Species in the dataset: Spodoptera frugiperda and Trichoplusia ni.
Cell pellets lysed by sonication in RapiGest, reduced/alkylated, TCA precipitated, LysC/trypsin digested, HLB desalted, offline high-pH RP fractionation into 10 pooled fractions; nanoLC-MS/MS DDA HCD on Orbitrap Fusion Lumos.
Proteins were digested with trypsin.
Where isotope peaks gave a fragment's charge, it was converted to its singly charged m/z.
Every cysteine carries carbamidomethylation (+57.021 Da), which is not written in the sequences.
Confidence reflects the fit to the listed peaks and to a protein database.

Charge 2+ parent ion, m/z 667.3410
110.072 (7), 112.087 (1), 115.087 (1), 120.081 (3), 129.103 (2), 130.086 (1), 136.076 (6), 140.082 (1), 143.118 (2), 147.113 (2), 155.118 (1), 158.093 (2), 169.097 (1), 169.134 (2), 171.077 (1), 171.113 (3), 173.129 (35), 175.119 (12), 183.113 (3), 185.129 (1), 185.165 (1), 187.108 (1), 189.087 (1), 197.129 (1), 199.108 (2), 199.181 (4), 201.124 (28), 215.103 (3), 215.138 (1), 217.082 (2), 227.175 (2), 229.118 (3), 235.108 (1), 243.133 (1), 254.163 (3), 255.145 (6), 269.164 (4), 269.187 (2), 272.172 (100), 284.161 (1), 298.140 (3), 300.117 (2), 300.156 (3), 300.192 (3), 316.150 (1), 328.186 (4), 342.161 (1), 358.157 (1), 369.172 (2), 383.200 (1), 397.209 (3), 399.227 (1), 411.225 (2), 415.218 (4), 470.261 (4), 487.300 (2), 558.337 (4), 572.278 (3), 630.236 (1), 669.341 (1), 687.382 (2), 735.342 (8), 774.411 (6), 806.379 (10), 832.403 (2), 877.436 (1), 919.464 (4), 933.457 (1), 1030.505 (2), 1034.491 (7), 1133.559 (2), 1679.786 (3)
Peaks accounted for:
  175.119 y1 +R
  272.172 y2 +P
  572.278 y5 +AND
  735.342 y6 +Y
  806.379 y7 +A
  919.464 y8 +L
  1034.491 y9 +D
  1133.559 y10 +V
  201.124 b2 +SL
  300.192 b3 +V
  415.218 b4 +D
  158.093 y1-NH3
  254.163 y2-H2O
  255.145 y2-NH3
  183.113 b2-H2O
  397.209 b4-H2O
  173.129 a2
  185.129 LA internal
  187.108 VD-CO internal
  215.103 VD internal
  229.118 DL internal
  235.108 AY internal
  300.156 DLA internal
  328.186 LVD internal
  399.227 VDLA internal
  112.087 Imm-R-NH3
  136.076 Imm-Y
Assignment: SLVDLAYANDPR
P(correct): 0.99
Other contenders: none
Mods: none
Theoretical neutral mass: 1332.6674 Da
Precursor error: +0.1 ppm
Backbone bonds with an ion: 8 of 11
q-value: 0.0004
Observed mass: 1332.667 Da